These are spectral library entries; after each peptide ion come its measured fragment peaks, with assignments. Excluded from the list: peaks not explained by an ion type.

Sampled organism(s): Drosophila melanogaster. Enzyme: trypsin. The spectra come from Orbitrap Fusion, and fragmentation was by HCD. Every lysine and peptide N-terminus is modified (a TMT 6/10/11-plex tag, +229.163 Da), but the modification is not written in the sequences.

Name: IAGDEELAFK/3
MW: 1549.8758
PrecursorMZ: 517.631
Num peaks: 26
120.081 12 immonium F
157.134 2 int(LA-CO)
185.129 2 int(LA)
230.170 17 intact tag
241.082 4 int(EE-H2O)
245.077 1 int(DE)
259.092 2 int(EE)
262.176 3 y2++
315.259 5 a1
343.254 11 b1
359.249 1 y1-NH3
376.276 51 y1
414.291 10 b2
471.313 7 b3
523.344 81 y2
586.340 48 b4
594.381 55 y3
687.388 10 a5
707.466 9 y4
715.383 52 b5
816.431 24 a6
826.415 3 b6-H2O
844.426 100 b6
929.515 2 a7
957.510 7 b7
1028.547 3 b8
Match probability: 0.99

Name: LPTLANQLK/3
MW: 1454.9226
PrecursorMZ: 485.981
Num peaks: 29
181.097 1 int(PT-H2O)
186.087 5 int(AN)
199.108 1 int(PT)
230.170 36 intact tag
243.109 4 int(NQ)
315.259 14 a1
343.254 49 b1
359.249 2 y1-NH3
376.275 100 y1
440.307 4 b2
489.359 51 y2
513.359 7 a3
523.344 26 b3-H2O
541.354 55 b3
599.408 2 y3-H2O
600.391 11 y3-NH3
617.418 10 y3
626.444 13 a4
636.428 5 b4-H2O
654.439 41 b4
697.481 3 a5
714.434 4 y4-NH3
725.476 22 b5
731.461 6 y4
785.472 2 y5-NH3
802.499 1 y5
839.519 5 b6
840.522 5 b6 M+1
950.551 2 b7-NH3
Match probability: 0.99